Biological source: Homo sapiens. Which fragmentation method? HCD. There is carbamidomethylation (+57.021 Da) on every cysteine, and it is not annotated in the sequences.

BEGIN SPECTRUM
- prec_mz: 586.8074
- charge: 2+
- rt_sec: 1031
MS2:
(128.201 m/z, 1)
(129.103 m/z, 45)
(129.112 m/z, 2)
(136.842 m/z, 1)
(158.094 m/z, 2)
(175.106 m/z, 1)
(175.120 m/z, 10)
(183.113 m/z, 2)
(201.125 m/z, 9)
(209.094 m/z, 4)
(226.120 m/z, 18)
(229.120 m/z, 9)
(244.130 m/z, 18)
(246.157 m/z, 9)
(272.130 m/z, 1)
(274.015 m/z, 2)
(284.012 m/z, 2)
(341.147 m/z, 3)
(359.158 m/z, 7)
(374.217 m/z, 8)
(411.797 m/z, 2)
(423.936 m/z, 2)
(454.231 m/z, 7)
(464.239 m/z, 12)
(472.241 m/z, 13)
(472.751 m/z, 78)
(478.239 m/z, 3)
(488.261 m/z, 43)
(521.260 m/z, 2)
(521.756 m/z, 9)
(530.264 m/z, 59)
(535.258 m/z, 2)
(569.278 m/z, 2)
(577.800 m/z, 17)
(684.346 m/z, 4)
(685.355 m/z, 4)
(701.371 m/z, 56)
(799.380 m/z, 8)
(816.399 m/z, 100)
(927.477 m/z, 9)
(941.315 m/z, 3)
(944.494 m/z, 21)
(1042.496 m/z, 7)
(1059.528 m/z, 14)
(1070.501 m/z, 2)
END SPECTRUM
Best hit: IDKDNVNQAR [99%]
Modified residues: none
Matched intensity: 81%
Protein match: Paraneoplastic antigen Ma1 (PNMA1, Q8ND90)
Location: 281-290
Taxon: Homo sapiens
Residues whose order the peaks leave open: N5-V6
What each peak is:
mz,ion
175.120,y1
246.157,y2
374.217,y3
488.261,y4
701.371,y6
816.399,y7
944.494,y8
472.751,y8++
1059.528,y9
530.264,y9++
229.120,b2
472.241,b4
685.355,b6
158.094,y1-NH3
684.346,y6-NH3
927.477,y8-NH3
1042.496,y9-NH3
521.260,y9-H2O++
521.756,y9-NH3++
454.231,b4-H2O
201.125,a2
577.800,parent-H2O++
244.130,int DK
359.158,int DKD
129.112,imm. R